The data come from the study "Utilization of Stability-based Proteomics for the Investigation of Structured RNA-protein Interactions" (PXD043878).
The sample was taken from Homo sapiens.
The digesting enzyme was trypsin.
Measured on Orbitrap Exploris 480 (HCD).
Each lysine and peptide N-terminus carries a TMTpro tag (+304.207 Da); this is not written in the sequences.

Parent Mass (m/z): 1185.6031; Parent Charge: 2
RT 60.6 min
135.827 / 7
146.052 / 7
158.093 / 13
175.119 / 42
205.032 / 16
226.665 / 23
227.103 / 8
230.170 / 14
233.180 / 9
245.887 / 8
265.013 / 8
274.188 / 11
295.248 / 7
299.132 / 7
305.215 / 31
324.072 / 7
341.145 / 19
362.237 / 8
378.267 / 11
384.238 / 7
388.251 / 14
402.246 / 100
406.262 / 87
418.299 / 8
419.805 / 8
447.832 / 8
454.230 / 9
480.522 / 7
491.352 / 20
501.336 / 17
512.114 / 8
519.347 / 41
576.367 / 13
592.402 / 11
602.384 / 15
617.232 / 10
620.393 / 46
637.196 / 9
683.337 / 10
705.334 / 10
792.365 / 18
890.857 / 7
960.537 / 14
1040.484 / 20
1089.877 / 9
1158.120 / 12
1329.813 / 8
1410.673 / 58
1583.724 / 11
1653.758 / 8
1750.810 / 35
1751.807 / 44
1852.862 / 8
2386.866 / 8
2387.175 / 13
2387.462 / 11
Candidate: TLTPAGDLQETFSGMDQVR
Reliability: 99%
Mods: only the fixed ones
Monoisotopic mass: 2369.1858 Da
Precursor mass error: +2.5 ppm
Bonds covered: 11 of 18
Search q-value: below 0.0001
Source protein: Presequence protease, mitochondrial (PITRM1, Q5JRX3)
Organism: Homo sapiens
Fragment annotation: 402.246: y3 | 406.262: b1 | 1410.673: y12 | 620.393: b3 | 1751.807: y16 M+1 | 175.119: y1 | 519.347: b2 | 1750.810: y16 | 305.215: whole tag | 491.352: a2 | 1040.484: y9 | 341.145: int. PAGD | 792.365: y7 | 501.336: b2-18 | 602.384: b3-18 | 960.537: b7 | 158.093: y1-17 | 274.188: y2 | 592.402: a3 | 378.267: a1 | 705.334: y6 | 454.230: int. PAGDL | 1653.758: y15 | 384.238: y3-18